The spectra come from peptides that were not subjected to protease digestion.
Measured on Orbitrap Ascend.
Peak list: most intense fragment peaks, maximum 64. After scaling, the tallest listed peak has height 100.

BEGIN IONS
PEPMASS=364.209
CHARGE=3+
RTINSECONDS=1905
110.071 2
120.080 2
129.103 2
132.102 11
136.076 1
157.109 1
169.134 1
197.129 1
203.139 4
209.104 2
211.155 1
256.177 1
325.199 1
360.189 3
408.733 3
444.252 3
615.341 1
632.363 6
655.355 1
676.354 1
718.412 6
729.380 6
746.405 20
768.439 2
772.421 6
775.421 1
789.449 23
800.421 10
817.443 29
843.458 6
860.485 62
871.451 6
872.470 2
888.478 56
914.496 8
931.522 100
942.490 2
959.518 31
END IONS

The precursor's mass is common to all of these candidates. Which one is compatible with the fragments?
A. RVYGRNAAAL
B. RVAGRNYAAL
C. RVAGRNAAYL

Option A: RVYGRNAAAL.

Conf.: 99%
Assignments: 120.080 b2-17^2, 132.102 y1, 136.076 imm. Y, 203.139 y2, 256.177 b2, 615.341 b5-17, 632.363 b5, 655.355 y7-17, 718.412 a6, 729.380 b6-17, 746.405 b6, 789.449 a7, 800.421 b7-17, 817.443 b7, 860.485 a8, 871.451 b8-17, 888.478 b8, 931.522 a9, 942.490 b9-17, 959.518 b9